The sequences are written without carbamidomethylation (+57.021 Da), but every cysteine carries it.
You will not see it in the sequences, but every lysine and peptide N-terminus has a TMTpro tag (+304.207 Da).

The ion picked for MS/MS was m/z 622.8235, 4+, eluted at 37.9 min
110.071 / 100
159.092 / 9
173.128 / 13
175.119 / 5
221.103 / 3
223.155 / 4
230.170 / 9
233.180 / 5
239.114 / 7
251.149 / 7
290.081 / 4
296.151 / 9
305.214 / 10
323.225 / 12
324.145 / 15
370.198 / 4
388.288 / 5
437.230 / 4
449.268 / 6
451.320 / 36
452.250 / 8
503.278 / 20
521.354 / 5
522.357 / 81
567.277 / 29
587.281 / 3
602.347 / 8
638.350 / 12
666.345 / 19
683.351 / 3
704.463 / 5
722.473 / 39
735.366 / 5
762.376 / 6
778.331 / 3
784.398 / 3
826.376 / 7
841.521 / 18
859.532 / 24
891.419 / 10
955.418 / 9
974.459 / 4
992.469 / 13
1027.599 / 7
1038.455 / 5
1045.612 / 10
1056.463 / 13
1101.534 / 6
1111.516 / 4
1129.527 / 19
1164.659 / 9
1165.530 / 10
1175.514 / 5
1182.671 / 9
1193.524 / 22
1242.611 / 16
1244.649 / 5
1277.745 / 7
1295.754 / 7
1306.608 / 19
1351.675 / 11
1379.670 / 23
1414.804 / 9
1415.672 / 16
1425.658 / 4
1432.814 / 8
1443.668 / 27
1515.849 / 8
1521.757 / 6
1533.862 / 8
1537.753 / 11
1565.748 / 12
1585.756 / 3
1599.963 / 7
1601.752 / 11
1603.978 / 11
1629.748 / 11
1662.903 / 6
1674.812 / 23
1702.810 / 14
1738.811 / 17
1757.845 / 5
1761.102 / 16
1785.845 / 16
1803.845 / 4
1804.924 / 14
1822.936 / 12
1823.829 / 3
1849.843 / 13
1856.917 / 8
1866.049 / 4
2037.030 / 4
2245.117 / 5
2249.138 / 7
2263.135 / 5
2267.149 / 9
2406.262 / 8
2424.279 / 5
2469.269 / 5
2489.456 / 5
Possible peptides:
* M[Oxidation]DVCETHLHWHTVAK (high, 99%)
Modifications: oxidation on M1
Elemental formula: C97[13C]14H172N26[15N]4O30S2
Theoretical neutral mass: 2487.2648 Da
Precursor error: +0.0 ppm
Intensity explained: 75%
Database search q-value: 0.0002
Organism: Rattus norvegicus
Neutral mass: 2487.265 Da
Marked peaks:
mz,ion
110.071,immonium H
159.092,immonium W
221.103,internal-TH-H2O
223.155,internal-HL-CO
239.114,internal-TH
251.149,internal-HL
290.081,internal-CE
296.151,internal-HW-CO
305.214,intact tag
324.145,internal-HW
437.230,internal-LHW
451.320,y1
452.250,b1
503.278,b2-CH4SO
522.357,y2
567.277,b2
602.347,b3-CH4SO
638.350,a3
666.345,b3
704.463,y4-H2O
722.473,y4
762.376,b4-CH4SO
826.376,b4
841.521,y5-H2O
859.532,y5
891.419,b5-CH4SO
955.418,b5
992.469,b6-CH4SO
1027.599,y6-H2O
1038.455,b6-H2O
1045.612,y6
1056.463,b6
1129.527,b7-CH4SO
1164.659,y7-H2O
1165.530,a7
1175.514,b7-H2O
1182.671,y7
1193.524,b7
1242.611,b8-CH4SO
1277.745,y8-H2O
1295.754,y8
1306.608,b8
1379.670,b9-CH4SO
1414.804,y9-H2O
1415.672,a9
1425.658,b9-H2O
1432.814,y9
1443.668,b9
1515.849,y10-H2O
1533.862,y10
1565.748,b10-CH4SO
1601.752,a10
1629.748,b10
1662.903,y11
1702.810,b11-CH4SO
1803.845,b12-CH4SO
1804.924,y12-H2O
1822.936,y12
1849.843,b12-H2O
2037.030,y14

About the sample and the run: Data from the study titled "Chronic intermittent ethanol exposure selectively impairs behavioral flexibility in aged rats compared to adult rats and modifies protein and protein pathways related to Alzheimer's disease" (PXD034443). The origin of the sample is Rattus norvegicus. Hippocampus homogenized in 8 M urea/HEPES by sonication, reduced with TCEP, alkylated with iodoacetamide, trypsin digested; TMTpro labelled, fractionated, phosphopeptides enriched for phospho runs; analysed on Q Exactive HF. The sample: material: hippocampus; time: aged (70 weeks old at start); tmt mix: ethanol gavage and water gavage rats; fraction: 1. Peptides were produced with trypsin as the protease. Instrument: Q Exactive HF.